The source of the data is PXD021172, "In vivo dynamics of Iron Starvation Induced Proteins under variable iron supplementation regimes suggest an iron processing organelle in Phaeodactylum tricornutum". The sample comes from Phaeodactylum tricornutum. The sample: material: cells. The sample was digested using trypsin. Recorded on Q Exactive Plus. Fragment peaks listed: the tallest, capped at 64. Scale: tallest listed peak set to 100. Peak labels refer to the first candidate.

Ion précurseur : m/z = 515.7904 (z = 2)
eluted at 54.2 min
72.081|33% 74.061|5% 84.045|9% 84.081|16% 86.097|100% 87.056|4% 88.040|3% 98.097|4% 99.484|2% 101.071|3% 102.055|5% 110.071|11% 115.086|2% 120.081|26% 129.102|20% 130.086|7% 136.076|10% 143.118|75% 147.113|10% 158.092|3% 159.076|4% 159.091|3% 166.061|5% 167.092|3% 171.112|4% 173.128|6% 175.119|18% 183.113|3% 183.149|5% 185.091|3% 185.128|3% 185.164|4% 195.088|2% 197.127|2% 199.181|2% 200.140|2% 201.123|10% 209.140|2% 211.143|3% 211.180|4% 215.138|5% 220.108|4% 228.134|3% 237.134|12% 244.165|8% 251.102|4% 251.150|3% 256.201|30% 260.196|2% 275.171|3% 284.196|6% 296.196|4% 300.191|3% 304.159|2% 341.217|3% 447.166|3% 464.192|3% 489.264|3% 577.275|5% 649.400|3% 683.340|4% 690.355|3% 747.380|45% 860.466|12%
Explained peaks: 175.119 y1 +R, 304.159 y2 +E, 464.192 y3 +C[+57.0215], 577.275 y4 +L, 690.355 y5 +L, 747.380 y6 +G, 860.466 y7 +L, 171.112 b1 +[+57.0215]-L, 284.196 b2 +L, 341.217 b3 +G, 158.092 y1-NH3, 447.166 y3-NH3, 143.118 a1, 256.201 a2, 84.045 immonium E-H2O, 86.097 immonium L/I, 102.055 immonium E
Leading candidate: [+57.0215]-LLGLLC[+57.0215]ER (strong)
Modifications: carbamidomethylation on the N-terminus and carbamidomethylation on C6 | Chemical formula: C44H79N13O13S | Precursor error: +2.1 ppm | Intensity explained: 54% | Bond coverage: 7 of 7 | Source protein: Malate synthase (MS, B7FYT9) | Species: Phaeodactylum tricornutum | Neutral mass: 1029.566 Da | Stretches of unproven order: none